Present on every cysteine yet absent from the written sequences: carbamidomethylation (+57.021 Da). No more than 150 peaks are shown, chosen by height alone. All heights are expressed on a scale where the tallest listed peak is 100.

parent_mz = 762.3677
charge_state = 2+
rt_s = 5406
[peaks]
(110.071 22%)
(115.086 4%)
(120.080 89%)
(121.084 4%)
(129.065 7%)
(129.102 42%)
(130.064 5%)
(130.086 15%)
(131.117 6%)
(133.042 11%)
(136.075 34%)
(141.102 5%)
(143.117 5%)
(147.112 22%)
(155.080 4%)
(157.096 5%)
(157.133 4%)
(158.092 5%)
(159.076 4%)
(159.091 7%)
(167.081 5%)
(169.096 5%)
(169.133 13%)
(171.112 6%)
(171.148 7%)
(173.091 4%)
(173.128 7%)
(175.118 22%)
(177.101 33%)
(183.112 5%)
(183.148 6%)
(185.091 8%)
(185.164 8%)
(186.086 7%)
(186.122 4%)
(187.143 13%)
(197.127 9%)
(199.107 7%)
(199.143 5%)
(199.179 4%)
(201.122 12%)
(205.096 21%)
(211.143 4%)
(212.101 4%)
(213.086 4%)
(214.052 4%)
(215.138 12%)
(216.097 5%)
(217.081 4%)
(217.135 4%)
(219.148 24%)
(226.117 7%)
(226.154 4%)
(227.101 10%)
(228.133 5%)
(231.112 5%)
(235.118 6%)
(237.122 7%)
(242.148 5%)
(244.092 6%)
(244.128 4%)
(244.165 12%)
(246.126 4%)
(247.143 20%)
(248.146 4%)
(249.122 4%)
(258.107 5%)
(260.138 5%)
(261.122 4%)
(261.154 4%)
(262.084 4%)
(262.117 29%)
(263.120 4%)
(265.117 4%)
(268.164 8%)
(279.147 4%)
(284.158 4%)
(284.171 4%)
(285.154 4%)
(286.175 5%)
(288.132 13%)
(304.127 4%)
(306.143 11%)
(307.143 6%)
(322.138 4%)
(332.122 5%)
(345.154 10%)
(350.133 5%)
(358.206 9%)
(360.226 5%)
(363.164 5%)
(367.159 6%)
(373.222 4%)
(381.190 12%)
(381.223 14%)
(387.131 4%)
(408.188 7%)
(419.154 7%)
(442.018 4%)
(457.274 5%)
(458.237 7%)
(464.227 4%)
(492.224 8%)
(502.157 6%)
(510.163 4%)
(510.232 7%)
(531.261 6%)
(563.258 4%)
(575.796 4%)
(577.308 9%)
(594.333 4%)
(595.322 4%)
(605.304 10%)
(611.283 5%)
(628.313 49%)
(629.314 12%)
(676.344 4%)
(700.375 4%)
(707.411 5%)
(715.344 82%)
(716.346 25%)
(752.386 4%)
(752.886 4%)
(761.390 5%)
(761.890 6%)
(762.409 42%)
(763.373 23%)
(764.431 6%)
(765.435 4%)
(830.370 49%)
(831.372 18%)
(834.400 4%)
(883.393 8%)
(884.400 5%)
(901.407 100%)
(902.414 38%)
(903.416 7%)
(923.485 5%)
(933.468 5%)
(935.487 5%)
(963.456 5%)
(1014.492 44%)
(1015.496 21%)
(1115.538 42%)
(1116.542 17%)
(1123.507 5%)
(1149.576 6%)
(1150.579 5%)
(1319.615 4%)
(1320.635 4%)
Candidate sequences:
  GFGFTIADSPGGGGQR, probability 99%
Share of listed intensity explained: 53% | Cleavages seen: 10 of 15 | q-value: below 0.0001
Fragment annotation:
120.08 → imm(F)
121.08 → imm(F) iso1
155.08 → int(PG)
157.10 → int(SP-CO)
158.09 → y1-NH3
167.08 → int(SP-H2O)
175.12 → y1
177.10 → a2
185.09 → int(SP)
186.09 → int(GQ)
187.14 → int(TI-CO)
197.13 → int(TI-H2O)
205.10 → b2
212.10 → int(PGG)
215.14 → int(TI)
231.11 → int(FT-H2O)
249.12 → int(FT)
262.12 → b3
263.12 → b3 iso1
268.16 → int(TIA-H2O)
286.18 → int(TIA)
288.13 → int(GFT-H2O)
306.14 → int(GFT)
492.22 → b5-H2O
510.23 → b5
531.26 → y6
605.30 → b6-H2O
611.28 → y7-NH3
628.31 → y7
629.31 → y7 iso1
676.34 → b7-H2O
715.34 → y8
716.35 → y8 iso1
830.37 → y9
831.37 → y9 iso1
883.39 → y10-H2O
884.40 → y10-H2O iso1
901.41 → y10
902.41 → y10 iso1
903.42 → y10 iso2
1014.49 → y11
1015.50 → y11 iso1
1115.54 → y12
1116.54 → y12 iso1
1319.62 → y14
Probably mixed in: FVLCPECDNPETDLHVNPK (3+), giving y1 147.11, y2 244.17, b2 247.14, y3 358.21, b3 360.23, y4 457.27, y5 594.33, y6 707.41, y8 923.49, y10 1149.58

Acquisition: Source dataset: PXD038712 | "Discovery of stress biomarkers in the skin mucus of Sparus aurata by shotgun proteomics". Sample organism: Sparus aurata. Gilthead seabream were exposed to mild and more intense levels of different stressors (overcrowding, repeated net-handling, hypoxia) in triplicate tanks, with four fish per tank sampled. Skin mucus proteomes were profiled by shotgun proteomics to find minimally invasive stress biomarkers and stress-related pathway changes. Conditions of this sample: material: skin mucus; treatment: hypoxia. The protease here was trypsin. Note that the instrument was Q Exactive.